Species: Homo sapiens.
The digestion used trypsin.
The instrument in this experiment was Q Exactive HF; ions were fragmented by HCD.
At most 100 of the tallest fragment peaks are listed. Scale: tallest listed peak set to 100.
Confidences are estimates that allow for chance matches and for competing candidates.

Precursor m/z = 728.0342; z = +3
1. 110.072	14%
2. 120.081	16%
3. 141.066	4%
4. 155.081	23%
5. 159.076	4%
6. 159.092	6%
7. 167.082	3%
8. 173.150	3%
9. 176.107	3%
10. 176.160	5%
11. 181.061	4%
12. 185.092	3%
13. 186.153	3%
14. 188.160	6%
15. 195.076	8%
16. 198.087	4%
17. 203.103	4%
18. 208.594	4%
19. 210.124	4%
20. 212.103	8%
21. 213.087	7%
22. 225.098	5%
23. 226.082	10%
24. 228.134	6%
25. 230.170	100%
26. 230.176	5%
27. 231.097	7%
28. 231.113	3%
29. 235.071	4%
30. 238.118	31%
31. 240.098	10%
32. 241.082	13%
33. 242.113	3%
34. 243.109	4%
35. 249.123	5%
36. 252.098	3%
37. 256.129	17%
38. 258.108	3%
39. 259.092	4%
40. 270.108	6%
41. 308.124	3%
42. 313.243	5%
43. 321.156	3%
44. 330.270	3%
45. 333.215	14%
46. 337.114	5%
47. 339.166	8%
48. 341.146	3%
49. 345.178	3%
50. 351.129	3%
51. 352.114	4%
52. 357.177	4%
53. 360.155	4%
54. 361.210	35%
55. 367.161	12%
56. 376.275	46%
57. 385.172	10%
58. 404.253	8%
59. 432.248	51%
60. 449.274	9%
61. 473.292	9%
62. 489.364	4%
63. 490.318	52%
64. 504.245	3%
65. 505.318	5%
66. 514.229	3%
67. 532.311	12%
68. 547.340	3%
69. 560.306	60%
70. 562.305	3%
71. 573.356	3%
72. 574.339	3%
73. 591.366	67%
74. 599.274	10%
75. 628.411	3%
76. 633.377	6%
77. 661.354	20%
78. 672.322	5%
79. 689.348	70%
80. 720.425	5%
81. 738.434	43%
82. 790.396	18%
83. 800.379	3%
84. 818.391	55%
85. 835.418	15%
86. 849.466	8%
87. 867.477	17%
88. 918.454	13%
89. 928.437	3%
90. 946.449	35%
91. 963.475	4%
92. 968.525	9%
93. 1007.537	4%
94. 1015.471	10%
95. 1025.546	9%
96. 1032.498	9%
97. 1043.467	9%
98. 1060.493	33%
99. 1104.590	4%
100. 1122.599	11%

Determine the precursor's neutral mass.
Result 2181.081 Da; calc: (m/z − 1.00728) × 3.

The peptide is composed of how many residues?
It has 15 residues.

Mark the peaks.
Imm-F 120.08, GT-H2O internal 141.07, PG internal 155.08, GT internal 159.08, TE-CO internal 203.10, NP internal 212.10, TE-H2O internal 213.09, whole tag 230.17, TE internal 231.10, FT-H2O internal 231.11, PGT-H2O internal 238.12, QE-H2O internal 240.10, EE-H2O internal 241.08, QN internal 243.11, FT internal 249.12, PGT internal 256.13, QE internal 258.11, EE internal 259.09, a1 333.22, b1 361.21, y1 376.28, PGTE internal 385.17, a2 404.25, b2 432.25, y2-NH3 473.29, y2 490.32, a3 532.31, b3 560.31, y3-H2O 573.36, y3-NH3 574.34, y3 591.37, a4 661.35, b4-NH3 672.32, b4 689.35, y4-H2O 720.43, y4 738.43, a5 790.40, b5-H2O 800.38, b5 818.39, y5-H2O 849.47, y5 867.48, a6 918.45, b6-H2O 928.44, b6 946.45, y6 968.53, y7-H2O 1007.54, y7 1025.55, a7 1032.50, b7-NH3 1043.47, b7 1060.49, y8-H2O 1104.59, y8 1122.60

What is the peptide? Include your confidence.
[+229.1629]-MAQEEQNPGTEFTNK[+229.1629]
Estimated confidence: secure

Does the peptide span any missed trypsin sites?
Missed sites: 0.

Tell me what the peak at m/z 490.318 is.
m/z 490.318 represents y2, namely the last 2 residues (NK), charge 1+.

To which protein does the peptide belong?
Cytochrome P450 2S1 (CYP2S1, Q96SQ9), residues 276 to 290.